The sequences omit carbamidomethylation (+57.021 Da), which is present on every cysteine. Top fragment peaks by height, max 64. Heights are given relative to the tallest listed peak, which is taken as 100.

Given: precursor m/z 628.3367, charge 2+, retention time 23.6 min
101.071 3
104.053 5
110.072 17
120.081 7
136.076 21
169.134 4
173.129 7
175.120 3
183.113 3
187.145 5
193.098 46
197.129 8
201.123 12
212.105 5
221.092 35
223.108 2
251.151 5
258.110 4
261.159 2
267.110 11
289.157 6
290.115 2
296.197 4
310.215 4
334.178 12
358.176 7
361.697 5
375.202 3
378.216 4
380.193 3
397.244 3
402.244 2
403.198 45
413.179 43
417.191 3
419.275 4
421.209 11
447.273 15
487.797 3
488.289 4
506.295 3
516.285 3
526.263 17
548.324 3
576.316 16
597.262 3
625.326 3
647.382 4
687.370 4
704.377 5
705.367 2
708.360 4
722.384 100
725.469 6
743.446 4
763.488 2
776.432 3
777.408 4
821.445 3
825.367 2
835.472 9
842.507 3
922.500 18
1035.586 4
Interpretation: GYISIPVIHEQ
Probability correct: 99%
Modified residues: none
Precursor mass error: -1.6 ppm
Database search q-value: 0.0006
Protein: BAG family molecular chaperone regulator 3 (BAG3, O95817)
Species: Homo sapiens
Peptide ends: one end was not made by the enzyme
Residues the ladder does not order: G1-Y2, H9-Q11
Assigned peaks: 722.384 y6, 193.098 a2, 403.198 b4-H2O, 413.179 y3, 221.092 b2, 136.076 immonium Y, 922.500 y8, 110.072 immonium H, 526.263 y4, 576.316 internal-PVIHE, 447.273 internal-PVIH, 201.123 internal-IS, 334.178 b3, 267.110 internal-HE, 421.209 b4, 835.472 y7, 197.129 internal-PV, 173.129 internal-IS-CO, 704.377 y6-H2O, 361.697 y6++, 251.151 internal-IH, 169.134 internal-PV-CO, 310.215 internal-IPV, 1035.586 y9, 258.110 y2-H2O, 380.193 internal-IHE, 183.113 internal-IS-H2O, 101.071 immonium Q, 625.326 y5, 516.285 b5-H2O, 397.244 internal-SIPV

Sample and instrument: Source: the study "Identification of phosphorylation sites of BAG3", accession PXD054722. Taxonomy: Homo sapiens. Sample details: strain: HEK293; material: cells; genotype: BAG3-FLAG + empty Myc vector; extract: anti-FLAG immunoprecipitate, BAG3 gel band, trypsin digest. Proteins were cut into peptides with trypsin. Fragmentation: HCD; instrument: Q Exactive.